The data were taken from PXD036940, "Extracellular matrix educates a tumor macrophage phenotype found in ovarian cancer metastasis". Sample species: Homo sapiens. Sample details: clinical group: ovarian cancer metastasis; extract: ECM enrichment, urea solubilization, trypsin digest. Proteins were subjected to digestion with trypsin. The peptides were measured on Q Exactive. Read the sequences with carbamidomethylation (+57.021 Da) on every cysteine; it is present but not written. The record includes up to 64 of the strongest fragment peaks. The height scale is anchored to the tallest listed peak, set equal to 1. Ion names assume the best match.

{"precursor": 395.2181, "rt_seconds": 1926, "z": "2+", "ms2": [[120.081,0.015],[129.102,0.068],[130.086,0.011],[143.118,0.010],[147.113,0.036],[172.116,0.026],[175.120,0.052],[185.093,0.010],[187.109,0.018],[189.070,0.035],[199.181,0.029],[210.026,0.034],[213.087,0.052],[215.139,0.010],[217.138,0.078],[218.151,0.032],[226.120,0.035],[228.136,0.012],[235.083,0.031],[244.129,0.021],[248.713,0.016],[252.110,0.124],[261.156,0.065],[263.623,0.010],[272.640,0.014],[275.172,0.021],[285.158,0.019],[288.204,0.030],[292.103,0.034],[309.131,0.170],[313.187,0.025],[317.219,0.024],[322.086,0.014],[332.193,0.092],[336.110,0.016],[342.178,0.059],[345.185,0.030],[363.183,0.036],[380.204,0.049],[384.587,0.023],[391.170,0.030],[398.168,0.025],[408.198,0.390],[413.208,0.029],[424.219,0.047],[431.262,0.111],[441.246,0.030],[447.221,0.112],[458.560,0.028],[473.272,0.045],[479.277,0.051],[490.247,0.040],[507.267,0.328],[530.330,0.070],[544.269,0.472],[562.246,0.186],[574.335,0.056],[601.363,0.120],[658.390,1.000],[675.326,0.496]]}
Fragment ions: y1 at 147.113 | y2 at 218.151 | y3 at 317.219 | y4 at 431.262 | y5 at 530.330 | y6 at 601.363 | y7 at 658.390 | b2 at 189.070 | y1-18 at 129.102 | y1-17 at 130.086 | internal GAV at 228.136 | internal AVN at 285.158 | internal VNV at 313.187 | internal GAVN at 342.178
Candidates:
1. MGAVNVAK | 0.99
Modifications: none
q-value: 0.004
Organism: Homo sapiens
Observed mass: 788.422 Da
Cleavage: one end was not made by the enzyme
Order taken from the database: none